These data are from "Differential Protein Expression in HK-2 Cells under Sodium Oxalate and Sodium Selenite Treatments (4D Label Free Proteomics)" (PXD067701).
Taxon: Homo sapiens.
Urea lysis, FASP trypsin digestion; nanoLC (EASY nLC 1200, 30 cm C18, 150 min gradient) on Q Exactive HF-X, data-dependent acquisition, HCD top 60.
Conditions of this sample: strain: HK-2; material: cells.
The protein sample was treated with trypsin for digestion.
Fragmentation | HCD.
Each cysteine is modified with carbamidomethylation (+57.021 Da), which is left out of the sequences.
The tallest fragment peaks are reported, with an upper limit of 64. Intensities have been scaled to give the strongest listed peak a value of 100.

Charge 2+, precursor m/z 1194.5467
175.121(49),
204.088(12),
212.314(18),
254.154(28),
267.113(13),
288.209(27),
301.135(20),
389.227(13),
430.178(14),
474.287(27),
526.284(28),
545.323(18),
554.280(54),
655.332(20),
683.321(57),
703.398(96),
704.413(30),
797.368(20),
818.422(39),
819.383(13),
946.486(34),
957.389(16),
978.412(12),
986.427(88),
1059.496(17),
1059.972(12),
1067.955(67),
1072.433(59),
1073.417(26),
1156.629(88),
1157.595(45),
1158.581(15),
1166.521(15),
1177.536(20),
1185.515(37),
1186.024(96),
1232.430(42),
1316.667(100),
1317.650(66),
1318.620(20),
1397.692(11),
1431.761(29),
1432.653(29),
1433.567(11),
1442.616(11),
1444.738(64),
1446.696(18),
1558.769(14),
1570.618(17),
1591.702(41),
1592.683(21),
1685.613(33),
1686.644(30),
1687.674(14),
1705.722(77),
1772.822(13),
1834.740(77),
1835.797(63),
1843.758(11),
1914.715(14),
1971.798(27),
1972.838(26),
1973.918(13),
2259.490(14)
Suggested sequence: GPVYHENCDCPLQDSAAWLR (confidence 0.99)
Modifications: only the fixed ones; Elemental formula: C102H150N30O33S2; Share of listed intensity explained: 58%; Bond coverage: 15 of 19; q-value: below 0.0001; Protein: Protein O-glucosyltransferase 2 (POGLUT2, Q6UW63); Species: Homo sapiens; Order taken from the database: G1-V3, P11-L12, S15-A16
Identified fragments: 175.121 y1, 254.154 b3, 267.113 int HE, 288.209 y2, 430.178 int YHE, 474.287 y3, 526.284 a5, 545.323 y4, 554.280 b5, 683.321 b6, 703.398 y6, 797.368 b7, 818.422 y7, 946.486 y8, 957.389 b8, 986.427 y16²⁺, 1067.955 y17²⁺, 1072.433 b9, 1156.629 y10, 1185.515 prec-H2O²⁺, 1186.024 prec-NH3²⁺, 1232.430 b10, 1316.667 y11, 1442.616 b12, 1570.618 b13, 1591.702 y13, 1705.722 y14, 1843.758 b16